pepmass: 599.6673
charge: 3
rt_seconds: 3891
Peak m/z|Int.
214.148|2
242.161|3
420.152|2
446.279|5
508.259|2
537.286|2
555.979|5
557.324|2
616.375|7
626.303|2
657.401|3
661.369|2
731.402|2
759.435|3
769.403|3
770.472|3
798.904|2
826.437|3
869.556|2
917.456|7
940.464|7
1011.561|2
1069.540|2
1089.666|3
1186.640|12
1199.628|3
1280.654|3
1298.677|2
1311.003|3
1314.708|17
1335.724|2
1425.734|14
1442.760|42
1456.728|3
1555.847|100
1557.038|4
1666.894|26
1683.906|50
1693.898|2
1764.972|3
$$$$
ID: IQIQQLRGEDAVISAR
P(correct): 99%
Elemental formula: C76H133N25O25
Calculated monoisotopic mass: 1795.9904 Da
Bond coverage: 9 of 15
Measured neutral mass: 1795.980 Da
Residues whose order the peaks leave open: G8-E9, A11-R16
Peak labels: y6 at 616.38; y7 at 731.40; y9 at 917.46; y10++ at 537.29; y11 at 1186.64; y12 at 1314.71; y13 at 1442.76; y14 at 1555.85; y15 at 1683.91; y13-NH3 at 1425.73; y15-NH3 at 1666.89

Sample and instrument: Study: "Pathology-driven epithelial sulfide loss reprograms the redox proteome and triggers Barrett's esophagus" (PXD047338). The origin of the sample is Homo sapiens. Sample details: material: esophageal biopsy. Proteins were digested with trypsin. Measurements were performed with timsTOF Pro 2 as the instrument.